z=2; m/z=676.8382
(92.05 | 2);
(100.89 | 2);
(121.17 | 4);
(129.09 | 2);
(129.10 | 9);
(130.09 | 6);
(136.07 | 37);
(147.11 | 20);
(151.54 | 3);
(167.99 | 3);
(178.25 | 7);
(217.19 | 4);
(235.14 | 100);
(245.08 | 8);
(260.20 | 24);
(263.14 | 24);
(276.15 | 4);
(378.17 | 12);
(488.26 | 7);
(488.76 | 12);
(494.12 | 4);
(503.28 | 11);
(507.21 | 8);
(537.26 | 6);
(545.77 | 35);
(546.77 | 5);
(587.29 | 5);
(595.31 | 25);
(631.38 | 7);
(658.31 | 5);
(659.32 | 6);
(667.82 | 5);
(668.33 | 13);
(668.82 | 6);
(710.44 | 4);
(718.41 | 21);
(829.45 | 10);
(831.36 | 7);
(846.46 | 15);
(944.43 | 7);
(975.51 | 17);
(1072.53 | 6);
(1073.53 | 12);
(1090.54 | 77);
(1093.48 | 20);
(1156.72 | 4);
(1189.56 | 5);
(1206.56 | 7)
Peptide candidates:
1. YVDEQSKNELK - almost certain
Modified residues: none | Chemical formula: C58H93N15O22 | Calculated monoisotopic mass: 1351.6620 Da | Error: -0.1 ppm | Matched intensity: 81% | Bonds covered: 9 of 10 | Observed mass: 1351.662 Da
Ion assignments: y1-H2O 129.10 | y1-NH3 130.09 | immonium Y 136.07 | y1 147.11 | a2 235.14 | internal DE 245.08 | y2 260.20 | b2 263.14 | b3 378.17 | y8^2 488.26 | y4 503.28 | b4 507.21 | y9-NH3^2 537.26 | y9^2 545.77 | y10^2 595.31 | y5 631.38 | precursor-NH3^2 668.33 | y6 718.41 | y7-NH3 829.45 | y7 846.46 | y8 975.51 | y9-H2O 1072.53 | y9 1090.54 | b9 1093.48 | b10 1206.56

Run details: Conditions of this sample: organism: Saccharomyces cerevisiae. Proteins were digested with trypsin. The peptide ions were fragmented by HCD.